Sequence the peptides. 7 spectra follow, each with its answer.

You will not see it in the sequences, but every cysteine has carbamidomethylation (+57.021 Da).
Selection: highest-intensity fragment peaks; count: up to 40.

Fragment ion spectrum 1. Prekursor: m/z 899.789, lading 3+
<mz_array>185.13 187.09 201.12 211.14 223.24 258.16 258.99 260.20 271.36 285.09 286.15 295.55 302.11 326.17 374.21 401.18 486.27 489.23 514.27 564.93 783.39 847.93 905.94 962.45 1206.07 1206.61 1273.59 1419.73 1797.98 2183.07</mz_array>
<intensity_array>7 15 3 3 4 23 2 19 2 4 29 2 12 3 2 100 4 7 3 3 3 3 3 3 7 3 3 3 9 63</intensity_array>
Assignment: VWDLPLYDEFHEQIKSSYADIK selected as M+1
Est. probability: 0.85
Other possibilities: n/a
PTMs: none
Intensity explained: 80%
Backbone bonds with an ion: 6 of 21
From protein: Probable cytosol aminopeptidase (pepA, A0A060HHF3)
Measured neutral mass: 2696.345 Da (M+1 peak)
Order not fixed by the main ion series: V1-W2, P5-D8, E9-K15, S16-D20, I21-K22
Peak identities: y2 +IK = 260.20 | y7 = 783.39 | y14++ = 847.93 | y18 = 2183.07 | y20++ +DL = 1206.07 | b2 +VW = 286.15 | b3 +D = 401.18 | b4 +L = 514.27 | a2 = 258.16 | internal LP = 211.14 | internal WD = 302.11 | internal DLP = 326.17 | internal PLY = 374.21 | internal PLYD = 489.23

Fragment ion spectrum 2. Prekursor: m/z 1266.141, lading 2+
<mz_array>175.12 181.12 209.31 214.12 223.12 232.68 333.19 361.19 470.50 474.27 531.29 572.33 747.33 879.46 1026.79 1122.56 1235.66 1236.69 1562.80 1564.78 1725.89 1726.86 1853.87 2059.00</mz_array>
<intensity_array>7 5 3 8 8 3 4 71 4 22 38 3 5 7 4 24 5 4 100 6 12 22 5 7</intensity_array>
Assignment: [Carbamyl]-GLFLGFQYPTEISGVGYSHFLR
Est. probability: 0.90
Other possibilities: n/a
PTMs: carbamylation on the N-terminus
Intensity explained: 80%
Backbone bonds with an ion: 11 of 21
From protein: Putative FeS assembly ATPase SufC (sufC, A0A060HL39)
Measured neutral mass: 2530.267 Da
Order not fixed by the main ion series: G1-L2, F6-Q7, P9-E11, S13-V15, G16-S18, H19-L21
Peak identities: y1 +R = 175.12 | y4 +HFL = 572.33 | y7 +GYS = 879.46 | y10 +SGV = 1122.56 | y11 +I = 1235.66 | y14 +PTE = 1562.80 | y15 +Y = 1725.89 | b2 +[Carbamyl]-GL = 214.12 | b3 +F = 361.19 | b4 +L = 474.27 | b5 +G = 531.29 | a3 = 333.19

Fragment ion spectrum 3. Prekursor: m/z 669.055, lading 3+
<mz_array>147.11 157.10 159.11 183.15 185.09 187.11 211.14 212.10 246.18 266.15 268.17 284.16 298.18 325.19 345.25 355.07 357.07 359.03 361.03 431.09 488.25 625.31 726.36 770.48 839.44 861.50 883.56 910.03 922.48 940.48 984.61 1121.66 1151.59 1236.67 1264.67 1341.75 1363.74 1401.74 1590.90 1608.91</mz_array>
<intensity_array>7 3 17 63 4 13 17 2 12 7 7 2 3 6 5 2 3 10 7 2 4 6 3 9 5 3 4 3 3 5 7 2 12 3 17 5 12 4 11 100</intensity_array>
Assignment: VSPIPK[Acetyl]GYHTITPNIVVK
Est. probability: 0.90
Other possibilities: n/a
PTMs: acetylation on K6
Intensity explained: 79%
Backbone bonds with an ion: 11 of 17
From protein: Putative glyoxalase/bleomycin resistance protein/dioxygenase (NVIE_025150, A0A060HJQ9)
Measured neutral mass: 2004.143 Da
Order not fixed by the main ion series: V1-S2, P5-K6, G7-Y8, T12-I15
Peak identities: y1 +K = 147.11 | y2 +V = 246.18 | y3 +V = 345.25 | y7 = 770.48 | y8 +I = 883.56 | y9 +T = 984.61 | y10 +H = 1121.66 | y12 +GY = 1341.75 | y14 +PK[Acetyl] = 1608.91 | y15++ +I = 861.50 | y16++ +P = 910.03 | b2 +VS = 187.11 | b3 +P = 284.16 | y14-H2O = 1590.90 | b3-H2O = 266.15 | a2 = 159.11 | internal SP-CO = 157.10 | internal PI-CO = 183.15 | internal SP = 185.09 | internal PI = 211.14 | internal PN = 212.10 | internal PK[Acetyl] = 268.17 | internal SPI = 298.18 | internal PK[Acetyl]G = 325.19 | internal PK[Acetyl]GY = 488.25 | internal PK[Acetyl]GYH = 625.31 | internal PK[Acetyl]GYHT = 726.36

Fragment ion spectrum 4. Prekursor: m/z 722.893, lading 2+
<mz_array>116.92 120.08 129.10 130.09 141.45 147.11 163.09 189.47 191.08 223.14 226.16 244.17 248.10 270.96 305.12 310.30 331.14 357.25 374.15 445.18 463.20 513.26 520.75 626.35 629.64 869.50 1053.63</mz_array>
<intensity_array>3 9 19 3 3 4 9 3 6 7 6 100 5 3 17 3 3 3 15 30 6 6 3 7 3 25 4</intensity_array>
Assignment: [Carbamyl]-FGGSALGADGVLIPK
Est. probability: 0.90
Other possibilities: n/a
PTMs: carbamylation on the N-terminus
Intensity explained: 86%
Backbone bonds with an ion: 9 of 14
From protein: Putative aspartokinase (NVIE_021110, A0A060HLL3)
Measured neutral mass: 1443.771 Da
Order not fixed by the main ion series: G7-L12
Peak identities: y1 +K = 147.11 | y2 +P = 244.17 | y3 +I = 357.25 | y9 = 869.50 | y11 +AL = 1053.63 | b1 +[Carbamyl]-F = 191.08 | b2 +G = 248.10 | b3 +G = 305.12 | b5 +SA = 463.20 | y1-H2O = 129.10 | y1-NH3 = 130.09 | y2-H2O = 226.16 | b4-H2O = 374.15 | b5-H2O = 445.18 | a1 = 163.09 | Imm-F = 120.08

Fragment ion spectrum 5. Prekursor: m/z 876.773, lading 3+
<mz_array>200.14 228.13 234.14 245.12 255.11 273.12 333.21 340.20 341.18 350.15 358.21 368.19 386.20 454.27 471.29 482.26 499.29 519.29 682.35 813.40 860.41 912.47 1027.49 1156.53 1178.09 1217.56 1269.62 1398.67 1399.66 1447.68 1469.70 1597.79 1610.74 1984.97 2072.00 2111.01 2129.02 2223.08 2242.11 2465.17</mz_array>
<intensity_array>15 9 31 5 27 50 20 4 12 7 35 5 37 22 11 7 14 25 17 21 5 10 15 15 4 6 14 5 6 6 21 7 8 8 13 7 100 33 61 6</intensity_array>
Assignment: GTNLLGSTQGTKAELEDVMYWVSK selected as M+1
Est. probability: 0.99
Other possibilities: n/a
PTMs: none
Intensity explained: 85%
Backbone bonds with an ion: 17 of 23
From protein: Putative NAD-dependent alcohol dehydrogenase (adh4, A0A060HUC6)
Measured neutral mass: 2627.297 Da (M+1 peak)
Order not fixed by the main ion series: G1-N3, T8-T11, S23-K24
Peak identities: y2 +SK = 234.14 | y3 +V = 333.21 | y4 +W = 519.29 | y5 +Y = 682.35 | y6 +M = 813.40 | y7 +V = 912.47 | y8 +D = 1027.49 | y9 +E = 1156.53 | y10 +L = 1269.62 | y11 +E = 1398.67 | y12 +A = 1469.70 | y13 +K = 1597.79 | y17 = 1984.97 | y18 +S = 2072.00 | y19 +G = 2129.02 | y20 +L = 2242.11 | y21++ +L = 1178.09 | b3 +GTN = 273.12 | b4 +L = 386.20 | b5 +L = 499.29 | y19-H2O = 2111.01 | b3-H2O = 255.11 | b4-H2O = 368.19 | b5-NH3 = 482.26 | a3 = 245.12 | a4 = 358.21 | a5 = 471.29 | internal KA = 200.14 | internal NL = 228.13 | internal YW = 350.15

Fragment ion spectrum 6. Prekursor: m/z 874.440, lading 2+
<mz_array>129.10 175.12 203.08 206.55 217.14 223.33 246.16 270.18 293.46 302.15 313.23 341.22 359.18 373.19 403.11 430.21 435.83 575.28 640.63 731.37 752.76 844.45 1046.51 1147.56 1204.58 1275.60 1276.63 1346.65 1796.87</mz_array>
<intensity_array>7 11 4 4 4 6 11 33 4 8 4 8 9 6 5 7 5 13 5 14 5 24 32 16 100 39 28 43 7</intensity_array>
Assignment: VGIMAAGTSDIGVAEEAR selected as M+1
Est. probability: 0.99
Other possibilities: n/a
PTMs: none
Intensity explained: 72%
Backbone bonds with an ion: 10 of 17
From protein: Putative 1-(5-phosphoribosyl)-5-amino-4-imidazole-carboxylate (AIR) carboxylase (NVIE_013930, A0A060HJD5)
Measured neutral mass: 1746.865 Da (M+1 peak)
Order not fixed by the main ion series: V1-I3, S9-D10, G12-V13, A14-E16
Peak identities: y1 +R = 175.12 | y2 +A = 246.16 | y5 +AEE = 575.28 | y7 +GV = 731.37 | y8 +I = 844.45 | y10 +SD = 1046.51 | y11 +T = 1147.56 | y12 +G = 1204.58 | y14 +AA = 1346.65 | b3 +VGI = 270.18 | a2 = 129.10 | internal MA = 203.08 | internal GIM = 302.15 | internal IGVA = 341.22 | internal GIMA = 373.19

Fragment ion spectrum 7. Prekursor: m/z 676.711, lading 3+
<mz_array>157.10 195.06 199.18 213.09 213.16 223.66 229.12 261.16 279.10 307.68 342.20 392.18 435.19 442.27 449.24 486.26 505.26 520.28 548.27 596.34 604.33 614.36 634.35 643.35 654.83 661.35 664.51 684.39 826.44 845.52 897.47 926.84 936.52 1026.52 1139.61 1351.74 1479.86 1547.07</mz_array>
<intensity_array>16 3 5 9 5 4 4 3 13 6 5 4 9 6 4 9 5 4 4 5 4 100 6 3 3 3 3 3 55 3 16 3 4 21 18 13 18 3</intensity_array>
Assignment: GVYDILVKIEAPDPDRVK selected as M+1
Est. probability: 0.99
Other possibilities: n/a
PTMs: none
Intensity explained: 83%
Backbone bonds with an ion: 10 of 17
From protein: Transcriptional regulator, AsnC family (Modular protein) (NVIE_027120, A0A060HPC8)
Measured neutral mass: 2027.111 Da (M+1 peak)
Order not fixed by the main ion series: G1-V2, Y3-D4, P12-D13, P14-K18
Peak identities: y5 = 614.36 | y5++ = 307.68 | y7 +PD = 826.44 | y8 +A = 897.47 | y8++ = 449.24 | y9 +E = 1026.52 | y10 +I = 1139.61 | y11++ +K = 634.35 | y13 +LV = 1479.86 | b2 +GV = 157.10 | b4 +YD = 435.19 | b5 +I = 548.27 | b6 +L = 661.35 | y5-H2O = 596.34 | b6-H2O = 643.35 | a5 = 520.28 | internal PD = 213.09 | internal LV = 213.16 | internal DI = 229.12 | internal YD = 279.10 | internal DIL = 342.20 | internal YDI = 392.18 | internal YDIL = 505.26

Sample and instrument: Sample organism: Nitrososphaera viennensis EN76. Peptides were generated by digestion with trypsin. The instrument in this experiment was Q Exactive Plus. Multiply charged fragments may be listed at their singly charged m/z, since the data were charge-deconvoluted.